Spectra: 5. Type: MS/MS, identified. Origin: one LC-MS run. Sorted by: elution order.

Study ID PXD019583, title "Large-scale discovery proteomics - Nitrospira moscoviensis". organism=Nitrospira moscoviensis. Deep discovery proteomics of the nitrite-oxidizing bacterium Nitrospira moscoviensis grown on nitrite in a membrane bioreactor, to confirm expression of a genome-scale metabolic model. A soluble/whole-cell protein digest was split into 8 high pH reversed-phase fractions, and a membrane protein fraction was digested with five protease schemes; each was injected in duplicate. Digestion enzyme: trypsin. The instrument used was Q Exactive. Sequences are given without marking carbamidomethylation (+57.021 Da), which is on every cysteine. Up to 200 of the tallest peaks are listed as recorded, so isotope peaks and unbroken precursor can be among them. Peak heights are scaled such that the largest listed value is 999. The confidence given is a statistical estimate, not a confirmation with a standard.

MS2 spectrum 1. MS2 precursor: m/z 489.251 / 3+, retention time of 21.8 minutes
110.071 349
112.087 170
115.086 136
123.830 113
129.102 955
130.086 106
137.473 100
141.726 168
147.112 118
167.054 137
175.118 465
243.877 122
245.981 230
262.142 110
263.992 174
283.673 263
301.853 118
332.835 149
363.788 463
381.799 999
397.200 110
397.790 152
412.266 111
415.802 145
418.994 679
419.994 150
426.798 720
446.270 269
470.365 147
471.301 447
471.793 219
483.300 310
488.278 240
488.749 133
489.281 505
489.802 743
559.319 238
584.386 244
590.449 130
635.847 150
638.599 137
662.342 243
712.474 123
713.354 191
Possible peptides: {"VRGVAM(+15.99)SSTDGLTR": 0.90}
Monoisotopic mass: 1464.7355 Da | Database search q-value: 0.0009 | Species: Nitrospira moscoviensis | Order not shown by the fragments: V1-V4, M6-S8, T9-D10, G11-T13
Explained peaks:
ion	m/z
immonium R-NH3	112.087
y1+	175.118
b4+	412.266
y4+	446.270
b5+	483.300
y6+	662.342

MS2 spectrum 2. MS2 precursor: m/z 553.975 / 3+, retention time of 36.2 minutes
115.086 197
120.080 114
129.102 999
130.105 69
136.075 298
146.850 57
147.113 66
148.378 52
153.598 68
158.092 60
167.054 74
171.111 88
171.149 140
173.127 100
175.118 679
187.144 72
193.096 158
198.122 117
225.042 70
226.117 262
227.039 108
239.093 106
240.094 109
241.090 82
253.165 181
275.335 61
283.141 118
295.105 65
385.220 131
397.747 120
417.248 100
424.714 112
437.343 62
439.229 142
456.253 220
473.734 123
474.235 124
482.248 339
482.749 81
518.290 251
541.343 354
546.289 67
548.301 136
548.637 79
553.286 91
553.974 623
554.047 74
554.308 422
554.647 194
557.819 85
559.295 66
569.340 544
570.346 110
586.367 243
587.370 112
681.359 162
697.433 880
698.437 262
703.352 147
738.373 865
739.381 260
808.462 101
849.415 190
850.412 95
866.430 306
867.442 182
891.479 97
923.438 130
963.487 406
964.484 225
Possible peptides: {"LRDALKPQGYTLER": 0.99}
Monoisotopic mass: 1658.9104 Da | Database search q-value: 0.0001 | Species: Nitrospira moscoviensis | Order not shown by the fragments: L1-D3, L12-E13
Explained peaks:
ion	m/z
immonium Y	136.075
y1-NH3+	158.092
y1+	175.118
int. PQ-CO	198.122
int. PQ	226.117
b2-NH3+	253.165
int. PQG	283.141
b3+	385.220
b7++	397.747
y3+	417.248
y7-H2O++	424.714
b4-NH3+	439.229
b4+	456.253
y8-NH3++	473.734
y8-NH3++ M+1	474.235
y8++	482.248
y8++ M+1	482.749
y4+	518.290
a5+	541.343
y9++	546.289
parent-NH3+++	548.301
parent-NH3+++ M+1	548.637
parent+++	553.974
parent+++ M+1	554.308
parent+++ M+2	554.647
b5+	569.340
b5+ M+1	570.346
y5+	681.359
b6+	697.433
b6+ M+1	698.437
y6+	738.373
y6+ M+1	739.381
y7-NH3+	849.415
y7-NH3+ M+1	850.412
y7+	866.430
y8+	963.487
y8+ M+1	964.484

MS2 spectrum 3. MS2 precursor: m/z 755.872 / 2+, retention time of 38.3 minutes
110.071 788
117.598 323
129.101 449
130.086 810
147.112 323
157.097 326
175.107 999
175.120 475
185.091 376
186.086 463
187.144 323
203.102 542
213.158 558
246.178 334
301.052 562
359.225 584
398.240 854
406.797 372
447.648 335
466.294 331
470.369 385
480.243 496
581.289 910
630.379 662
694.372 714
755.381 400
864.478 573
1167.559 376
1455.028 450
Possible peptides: {"TTGDQGSGILTSM(+15.99)VK": 0.99}
Monoisotopic mass: 1509.7345 Da | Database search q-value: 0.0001 | Species: Nitrospira moscoviensis | Order not shown by the fragments: G3-S7, G8-I9, S12-M13
Explained peaks:
ion	m/z
y1-H2O+	129.101
y1-NH3+	130.086
y1+	147.112
a2+	175.107
b2-H2O+	185.091
int. QG	186.086
b2+	203.102
y2+	246.178
y4+	480.243
y5+	581.289
y6-CH4SO+	630.379
y6+	694.372
y8+	864.478

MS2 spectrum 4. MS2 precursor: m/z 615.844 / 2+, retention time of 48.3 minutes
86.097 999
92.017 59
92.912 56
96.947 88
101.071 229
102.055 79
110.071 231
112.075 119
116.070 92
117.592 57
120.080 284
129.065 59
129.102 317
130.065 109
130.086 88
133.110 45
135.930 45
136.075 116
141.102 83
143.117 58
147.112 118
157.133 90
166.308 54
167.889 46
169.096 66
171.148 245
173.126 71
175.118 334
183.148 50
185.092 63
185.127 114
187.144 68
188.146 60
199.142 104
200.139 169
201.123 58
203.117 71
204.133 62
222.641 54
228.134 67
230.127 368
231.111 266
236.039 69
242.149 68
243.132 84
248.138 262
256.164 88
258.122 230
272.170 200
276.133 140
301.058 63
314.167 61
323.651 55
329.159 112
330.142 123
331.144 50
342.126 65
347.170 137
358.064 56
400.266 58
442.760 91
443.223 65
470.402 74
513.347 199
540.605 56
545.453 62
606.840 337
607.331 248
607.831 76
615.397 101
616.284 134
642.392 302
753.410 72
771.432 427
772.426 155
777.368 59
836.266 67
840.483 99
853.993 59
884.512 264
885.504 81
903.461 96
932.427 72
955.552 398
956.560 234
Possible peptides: {"QFALEELKRP": 0.99}
Monoisotopic mass: 1229.6768 Da | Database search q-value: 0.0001 | Species: Nitrospira moscoviensis | Order not shown by the fragments: Q1-F2
Explained peaks:
ion	m/z
immonium L/I	86.097
a1+	101.071
immonium E	102.055
y1+	116.070
immonium F	120.080
int. AL-CO	157.133
int. AL	185.127
int. LE	243.132
a2+	248.138
b2-H2O+	258.122
y2+	272.170
b2+	276.133
int. ALE	314.167
b3-H2O+	329.159
b3-NH3+	330.142
b3-NH3+ M+1	331.144
b3+	347.170
y3+	400.266
y7++	442.760
b4-NH3+	443.223
y4+	513.347
parent-H2O++	606.840
parent-NH3++	607.331
parent-NH3++ M+1	607.831
y5+	642.392
y6-H2O+	753.410
y6+	771.432
y7+	884.512
y8+	955.552
y8+ M+1	956.560

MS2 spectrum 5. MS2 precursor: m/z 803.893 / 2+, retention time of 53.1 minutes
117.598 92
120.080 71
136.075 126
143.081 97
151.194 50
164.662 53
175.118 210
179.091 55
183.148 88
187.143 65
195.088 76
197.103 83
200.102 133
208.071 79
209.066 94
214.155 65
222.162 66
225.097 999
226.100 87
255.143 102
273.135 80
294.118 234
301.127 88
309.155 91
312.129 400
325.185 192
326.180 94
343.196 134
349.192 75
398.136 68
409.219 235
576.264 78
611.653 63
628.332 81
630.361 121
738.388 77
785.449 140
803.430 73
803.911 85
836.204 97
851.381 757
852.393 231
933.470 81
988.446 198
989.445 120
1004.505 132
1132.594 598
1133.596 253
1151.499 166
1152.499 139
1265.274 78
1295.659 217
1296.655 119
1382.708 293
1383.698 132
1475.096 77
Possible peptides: {"SHSYPEEVFIVSGR": 0.90, "AGITLYHPETDSFR": 0.05}
Different peptides fit this precursor.
Monoisotopic mass: 1605.7787 Da | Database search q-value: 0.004 | Species: Nitrospira moscoviensis | Order not shown by the fragments: S1-H2, P5-G13
Explained peaks (top candidate):
ion	m/z
immonium F	120.080
immonium Y	136.075
y1+	175.118
a2+	197.103
b2+	225.097
b2+ M+1	226.100
b3-H2O+	294.118
b3+	312.129
y10+	1132.594
y10+ M+1	1133.596
y11+	1295.659
y11+ M+1	1296.655
Likely co-fragmented peptide: AAGMAMAADTSPAIMAK, 2+, precursor 804.38. Ions: b2+ 143.081, b3+ 200.102, y6+ 630.361, y9+ 933.470, y10+ 1004.505